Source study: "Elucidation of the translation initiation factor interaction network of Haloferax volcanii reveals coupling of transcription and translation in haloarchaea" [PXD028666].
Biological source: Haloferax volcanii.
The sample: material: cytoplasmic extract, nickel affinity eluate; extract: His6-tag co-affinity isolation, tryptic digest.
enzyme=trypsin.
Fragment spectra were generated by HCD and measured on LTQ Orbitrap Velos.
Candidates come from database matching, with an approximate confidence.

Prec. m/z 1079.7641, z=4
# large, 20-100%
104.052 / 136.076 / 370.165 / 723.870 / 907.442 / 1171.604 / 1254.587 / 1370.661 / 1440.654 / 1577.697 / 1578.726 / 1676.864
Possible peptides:
1) LESEQVTGVLDLILSEMADAYAAGYVHADMSEYNVAVGER, probability 60%
What each peak is: 104.05 = imm(M); 136.08 = imm(Y); 1171.60 = b11; 1254.59 = y11; 1440.65 = y13; 1577.70 = y14